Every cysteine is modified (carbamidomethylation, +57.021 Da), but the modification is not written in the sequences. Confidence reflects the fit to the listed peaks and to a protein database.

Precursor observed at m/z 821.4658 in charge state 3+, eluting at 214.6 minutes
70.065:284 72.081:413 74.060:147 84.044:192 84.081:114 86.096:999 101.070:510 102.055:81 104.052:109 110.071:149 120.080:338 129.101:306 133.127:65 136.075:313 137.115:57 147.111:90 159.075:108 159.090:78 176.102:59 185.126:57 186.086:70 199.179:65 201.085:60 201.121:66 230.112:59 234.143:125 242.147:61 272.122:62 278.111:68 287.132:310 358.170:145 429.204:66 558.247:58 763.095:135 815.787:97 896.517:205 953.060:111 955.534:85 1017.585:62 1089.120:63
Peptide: TGQAAELGGLLKYVRPFLNSISK - highly likely
Mods: none
Calculated mass: 2461.3693 Da
Error: +2.5 ppm
Share of listed intensity explained: 83%
Backbone bonds with an ion: 8 of 22
Species: Homo sapiens
Measured neutral mass: 2461.376 Da
Order not fixed by the main ion series: T1-G2, G8-I21
Marked peaks: 86.096 [imm L/I], 101.070 [imm Q], 72.081 [imm V], 120.080 [imm F], 136.075 [imm Y], 287.132 [b3], 129.101 [y1-H2O], 70.065 [imm P], 896.517 [y16++], 84.044 [imm E-H2O], 74.060 [y1++], 358.170 [b4], 234.143 [y2], 84.081 [imm K-NH3], 953.060 [y17++], 159.075 [b2], 815.787 [parent-NH3+++], 147.111 [y1], 102.055 [imm E], 186.086 [int. GQ], 429.204 [b5], 201.121 [int. SI], 1017.585 [y18++], 272.122 [int. AAE], 201.085 [int. AE], 558.247 [b6]

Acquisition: The analysed material came from Homo sapiens. Conditions of this sample: strain: U2OS; material: cells; method: SILAC labelling, Q Exactive. The protein sample was treated with trypsin for digestion. The spectra were recorded with HCD fragmentation.